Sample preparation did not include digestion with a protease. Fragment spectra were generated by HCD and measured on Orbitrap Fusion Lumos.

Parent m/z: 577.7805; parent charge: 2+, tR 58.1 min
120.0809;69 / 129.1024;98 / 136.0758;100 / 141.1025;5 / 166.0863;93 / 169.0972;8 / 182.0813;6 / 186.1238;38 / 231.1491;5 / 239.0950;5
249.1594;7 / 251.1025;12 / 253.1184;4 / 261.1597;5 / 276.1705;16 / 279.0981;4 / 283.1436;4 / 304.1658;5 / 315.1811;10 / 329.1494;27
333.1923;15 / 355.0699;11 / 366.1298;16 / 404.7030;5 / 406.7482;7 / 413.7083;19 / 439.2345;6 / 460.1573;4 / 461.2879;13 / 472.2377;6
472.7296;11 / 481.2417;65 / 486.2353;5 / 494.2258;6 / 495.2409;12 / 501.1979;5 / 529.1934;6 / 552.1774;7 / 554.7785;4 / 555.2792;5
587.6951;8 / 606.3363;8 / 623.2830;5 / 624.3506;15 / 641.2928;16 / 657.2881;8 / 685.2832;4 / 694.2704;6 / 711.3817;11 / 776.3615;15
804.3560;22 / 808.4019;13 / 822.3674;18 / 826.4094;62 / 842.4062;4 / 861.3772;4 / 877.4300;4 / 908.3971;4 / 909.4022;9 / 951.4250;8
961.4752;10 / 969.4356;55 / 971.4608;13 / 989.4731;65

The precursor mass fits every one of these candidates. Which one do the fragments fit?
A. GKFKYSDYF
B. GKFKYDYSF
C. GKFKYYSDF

(A)

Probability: 99%
Matched peaks:
120.0809,immonium F
136.0758,immonium Y
166.0863,y1
169.0972,b2-NH3
186.1238,b2
231.1491,b4(2+)
251.1025,int YS
276.1705,int KF
279.0981,int DY
304.1658,b5-NH3(2+)
315.1811,b3-H2O
329.1494,y2
333.1923,b3
366.1298,int YSD
404.7030,b7-H2O(2+)
413.7083,b7(2+)
439.2345,int FKY
461.2879,b4
486.2353,b8-H2O(2+)
494.2258,int KYSD
495.2409,b8(2+)
529.1934,int YSDY
606.3363,b5-H2O
624.3506,b5
694.2704,y5
711.3817,b6
804.3560,y6-H2O
808.4019,b7-H2O
822.3674,y6
826.4094,b7
951.4250,y7-H2O
961.4752,a8
969.4356,y7
971.4608,b8-H2O
989.4731,b8